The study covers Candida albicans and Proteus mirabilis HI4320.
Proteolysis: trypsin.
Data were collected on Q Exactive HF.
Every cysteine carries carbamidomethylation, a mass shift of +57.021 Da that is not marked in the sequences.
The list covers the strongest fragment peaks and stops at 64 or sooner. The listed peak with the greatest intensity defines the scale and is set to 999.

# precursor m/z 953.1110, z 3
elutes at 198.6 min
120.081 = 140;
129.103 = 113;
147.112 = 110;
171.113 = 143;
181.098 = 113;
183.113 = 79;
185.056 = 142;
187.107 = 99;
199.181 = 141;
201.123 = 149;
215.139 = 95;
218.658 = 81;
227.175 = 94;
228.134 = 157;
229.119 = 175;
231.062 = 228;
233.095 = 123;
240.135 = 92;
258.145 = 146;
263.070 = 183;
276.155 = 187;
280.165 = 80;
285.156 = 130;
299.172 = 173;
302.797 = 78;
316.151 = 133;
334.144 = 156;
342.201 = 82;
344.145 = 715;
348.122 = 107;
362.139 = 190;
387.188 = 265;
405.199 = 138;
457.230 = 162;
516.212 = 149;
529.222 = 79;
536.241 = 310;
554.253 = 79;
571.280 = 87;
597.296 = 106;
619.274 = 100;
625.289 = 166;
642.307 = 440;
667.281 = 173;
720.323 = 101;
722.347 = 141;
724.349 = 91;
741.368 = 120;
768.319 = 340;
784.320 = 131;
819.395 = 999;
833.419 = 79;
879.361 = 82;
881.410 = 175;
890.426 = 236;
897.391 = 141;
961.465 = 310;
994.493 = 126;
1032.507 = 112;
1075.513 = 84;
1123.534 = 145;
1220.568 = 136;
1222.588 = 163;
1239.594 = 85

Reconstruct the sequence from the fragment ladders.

Precursor m/z = 953.1110, charge = 3+, neutral mass = 2856.311 Da.

y series, read from the C-terminus, beginning at water plus a proton (19.018):
y1 147.112: +128.094 = K
y2 276.155: +129.043 = E
y3 405.199: +129.044 = E
y4 536.241: +131.042 = M
y5 667.281: +131.040 = M
y6 768.319: +101.038 = T
y7 881.410: +113.091 = L/I
y8 994.493: +113.083 = L/I
y9 1123.534: +129.041 = E
y10 1222.588: +99.054 = V
Mass difference, last y ion to MH+: 1634.73 = a gap, not read here

b series from the N-terminal end, starting value H+ (1.007):
b2 231.062: +230.055 = perhaps D + D
b3 344.145: +113.083 = L/I
b4 457.230: +113.085 = L/I
b5 571.280: +114.050 = N
b6 642.307: +71.027 = A
b7 741.368: +99.061 = V

From b 741.368, y 1222.588 and the neutral mass: 894.37 = a gap, not read here

These singly charged ions give only part of the sequence: {230.055}LLNAV{894.37}VELLTMMEEK. L stands for leucine or isoleucine, which have the same mass.

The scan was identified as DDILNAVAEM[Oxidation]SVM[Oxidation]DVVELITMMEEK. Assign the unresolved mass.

Gap 230.055 -> DD (230.054)
Gap 894.37 -> AEM[Oxidation]SVM[Oxidation]DV (894.346)
Whole peptide: calculated 2856.315 Da, measured 2856.311.

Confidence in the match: 99%
Assignments: 129.10 y1-H2O, 147.11 y1, 171.11 int(AV), 187.11 int(SV), 199.18 int(IL-CO), 201.12 int(DI-CO), 215.14 int(IT), 227.18 int(IL), 228.13 int(LN), 229.12 int(DI), 231.06 b2, 233.10 int(TM), 258.15 y2-H2O, 263.07 int(M[Oxidation]D), 276.16 y2, 285.16 int(NAV), 299.17 int(LNA), 316.15 a3, 334.14 y5^2, 342.20 int(DIL), 344.15 b3, 348.12 int(AEM[Oxidation]), 362.14 int(VM[Oxidation]D), 387.19 y3-H2O, 405.20 y3, 457.23 b4, 536.24 y4, 554.25 b5-NH3, 571.28 b5, 625.29 b6-NH3, 642.31 b6, 667.28 y5, 724.35 b7-NH3, 741.37 b7, 768.32 y6, 881.41 y7, 994.49 y8, 1123.53 y9, 1222.59 y10
Further peaks fit a co-eluting peptide: GNPTVEAEVHLEGGFVGMAAAPSGASTGSR (3+), giving 722.35 y8, 819.40 y9, 890.43 y10, 961.47 y11, 1032.51 y12, 1220.57 y14